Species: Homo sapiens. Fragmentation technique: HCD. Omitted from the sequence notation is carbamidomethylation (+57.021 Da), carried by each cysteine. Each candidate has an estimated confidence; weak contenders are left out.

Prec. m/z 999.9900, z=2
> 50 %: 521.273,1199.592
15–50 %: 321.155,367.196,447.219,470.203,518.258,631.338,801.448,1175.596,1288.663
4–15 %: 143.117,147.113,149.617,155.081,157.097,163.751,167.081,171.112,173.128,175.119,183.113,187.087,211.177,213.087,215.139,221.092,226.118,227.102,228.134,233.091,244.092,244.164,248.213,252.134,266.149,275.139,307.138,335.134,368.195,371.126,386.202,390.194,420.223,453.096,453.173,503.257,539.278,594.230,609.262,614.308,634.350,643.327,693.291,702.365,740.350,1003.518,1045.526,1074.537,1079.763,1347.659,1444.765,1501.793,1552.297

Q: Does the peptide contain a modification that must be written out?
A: None.

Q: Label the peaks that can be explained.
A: 147.113 (y1); 390.194 (y3); 447.219 (y4); 518.258 (y5); 631.338 (y6); 801.448 (y8); 1003.518 (y10); 1074.537 (y11); 1175.596 (y12); 1288.663 (y13); 1444.765 (y15); 1501.793 (y16); 221.092 (b2); 335.134 (b4); 614.308 (y6-NH3); 594.230 (b7-H2O); 693.291 (b8-H2O); 307.138 (a4)

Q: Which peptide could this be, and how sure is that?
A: YGGGYGGVLTASDGLLAGNEK, secure

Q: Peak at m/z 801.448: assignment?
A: The ion y8 accounts for m/z 801.448: the last 8 residues (GLLAGNEK), charge 1+.

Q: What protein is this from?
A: Keratin, type I cytoskeletal 19 (KRT19, P08727), residues 61 to 81.

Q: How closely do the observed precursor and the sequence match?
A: The calculated m/z equals 999.9920; accordingly, the error equals -2.0 ppm.